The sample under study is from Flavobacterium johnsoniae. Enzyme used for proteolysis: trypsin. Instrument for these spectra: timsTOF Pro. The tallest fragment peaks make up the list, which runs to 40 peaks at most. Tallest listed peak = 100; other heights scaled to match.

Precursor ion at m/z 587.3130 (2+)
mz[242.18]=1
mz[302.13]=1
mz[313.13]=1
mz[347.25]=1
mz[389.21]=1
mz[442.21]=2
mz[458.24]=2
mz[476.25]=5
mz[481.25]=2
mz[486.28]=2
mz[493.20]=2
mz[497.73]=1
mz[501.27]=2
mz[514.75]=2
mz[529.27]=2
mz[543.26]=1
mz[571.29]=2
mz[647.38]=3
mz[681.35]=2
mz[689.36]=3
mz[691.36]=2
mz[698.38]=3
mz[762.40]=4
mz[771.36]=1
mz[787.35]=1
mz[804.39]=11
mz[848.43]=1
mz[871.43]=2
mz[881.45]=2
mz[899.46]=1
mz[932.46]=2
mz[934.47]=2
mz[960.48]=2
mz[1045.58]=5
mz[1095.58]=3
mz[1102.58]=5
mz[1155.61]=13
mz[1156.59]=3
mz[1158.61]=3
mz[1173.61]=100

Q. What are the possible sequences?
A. AGLKDNVSNQK [99%]

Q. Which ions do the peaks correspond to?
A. 389.21 [y3], 458.24 [y4-H2O], 476.25 [y4], 681.35 [b7-NH3], 689.36 [y6], 698.38 [b7], 787.35 [y7-NH3], 804.39 [y7], 881.45 [b9-H2O], 899.46 [b9], 1045.58 [y9], 1102.58 [y10]

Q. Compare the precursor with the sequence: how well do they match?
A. Since the calculated m/z is 587.3148, the error works out to -3.0 ppm.

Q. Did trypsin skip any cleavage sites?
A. No cut occurred after K4, so the count is 1.